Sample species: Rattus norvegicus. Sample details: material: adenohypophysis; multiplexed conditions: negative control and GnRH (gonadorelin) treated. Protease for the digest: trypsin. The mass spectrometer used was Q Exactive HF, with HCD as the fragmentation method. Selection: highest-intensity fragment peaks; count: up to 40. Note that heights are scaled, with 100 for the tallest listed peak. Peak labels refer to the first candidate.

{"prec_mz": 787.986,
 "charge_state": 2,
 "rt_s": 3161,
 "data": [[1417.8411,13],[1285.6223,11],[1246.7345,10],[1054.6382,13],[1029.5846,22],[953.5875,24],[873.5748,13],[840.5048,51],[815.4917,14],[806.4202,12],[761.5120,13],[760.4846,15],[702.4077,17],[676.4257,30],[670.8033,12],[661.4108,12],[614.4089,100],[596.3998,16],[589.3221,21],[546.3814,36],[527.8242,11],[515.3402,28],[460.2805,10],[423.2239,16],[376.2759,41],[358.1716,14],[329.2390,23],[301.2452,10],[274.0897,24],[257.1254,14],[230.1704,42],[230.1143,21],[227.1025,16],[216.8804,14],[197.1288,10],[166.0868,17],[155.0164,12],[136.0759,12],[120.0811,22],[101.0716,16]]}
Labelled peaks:
| m/z | ion |
|---|---|
| 376.2759 | y1 +K(+229.16) |
| 546.3814 | y3 +AV |
| 661.4108 | y4 +D |
| 760.4846 | y5 +V |
| 1246.7345 | y9 |
| 329.2390 | b1 +(+229.16)-V |
| 460.2805 | b2 +M |
| 589.3221 | b3 +E |
| 702.4077 | b4 +I |
| 815.4917 | b5 +I |
| 1029.5846 | b7 +VD |
| 301.2452 | a1 |
| 230.1704 | cleaved tag |
Peptide candidates: {"(+229.16)-VMEIIVDAVK(+229.16)": "99%"}
PTMs: a TMT 6/10/11-plex tag on the N-terminus and a TMT 6/10/11-plex tag on K10
Calculated mass: 1573.9519 Da
Cleavages seen: 8 of 9
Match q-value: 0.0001
Organism: Rattus norvegicus
Observed mass: 1573.957 Da
Residues the ladder does not order: A8-V9